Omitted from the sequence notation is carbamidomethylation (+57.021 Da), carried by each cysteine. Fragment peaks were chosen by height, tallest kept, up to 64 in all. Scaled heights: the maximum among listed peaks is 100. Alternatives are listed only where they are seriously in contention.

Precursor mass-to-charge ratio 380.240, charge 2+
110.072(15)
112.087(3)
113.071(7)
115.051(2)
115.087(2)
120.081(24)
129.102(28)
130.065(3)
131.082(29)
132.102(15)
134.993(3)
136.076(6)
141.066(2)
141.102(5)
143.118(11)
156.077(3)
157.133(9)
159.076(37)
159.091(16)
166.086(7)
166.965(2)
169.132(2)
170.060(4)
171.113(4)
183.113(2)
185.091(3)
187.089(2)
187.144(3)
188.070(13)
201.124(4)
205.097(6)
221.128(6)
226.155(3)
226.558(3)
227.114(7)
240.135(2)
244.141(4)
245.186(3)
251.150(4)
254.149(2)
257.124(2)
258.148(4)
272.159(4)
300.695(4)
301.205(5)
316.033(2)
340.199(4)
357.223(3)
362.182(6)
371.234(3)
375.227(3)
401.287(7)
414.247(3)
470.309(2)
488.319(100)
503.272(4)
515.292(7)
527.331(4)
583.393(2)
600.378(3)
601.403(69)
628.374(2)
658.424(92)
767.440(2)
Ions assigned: 112.087 (imm. R-NH3) | 131.082 (a(2)) | 132.102 (y(1)) | 141.066 (b(2)-H2O) | 143.118 (int GL-CO) | 159.076 (b(2)) | 171.113 (int GL) | 183.113 (int LS-H2O) | 201.124 (int LS) | 244.141 (int SR) | 245.186 (y(2)) | 254.149 (b(3)-H2O) | 258.148 (b(5)(2+)) | 272.159 (b(3)) | 301.205 (y(5)(2+)) | 357.223 (int LSR) | 371.234 (prec-H2O(2+)) | 401.287 (y(3)) | 414.247 (int GLSR) | 470.309 (y(4)-H2O) | 488.319 (y(4)) | 515.292 (b(5)) | 583.393 (y(5)-H2O) | 600.378 (a(6)) | 601.403 (y(5)) | 628.374 (b(6)) | 658.424 (y(6))
Putative IDs:
1. TGLSRIL, high, 85%
2. GTLSRLL, very low, 10%
More than one peptide fits the precursor and some of the fragments.
Modified residues: none
Calculated mass: 758.4650 Da
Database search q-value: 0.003
Protein's organism: Homo sapiens
Specificity: one end was not made by the enzyme
Residues whose order the peaks leave open: none

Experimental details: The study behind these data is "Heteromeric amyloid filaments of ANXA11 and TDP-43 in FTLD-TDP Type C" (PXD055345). Organism of origin: Homo sapiens. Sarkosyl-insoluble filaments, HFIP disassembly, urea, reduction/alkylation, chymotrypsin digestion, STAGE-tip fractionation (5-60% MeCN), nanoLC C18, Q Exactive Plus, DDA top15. The proteins underwent chymotrypsin digestion. Spectra were acquired by HCD fragmentation; the instrument was Q Exactive Plus.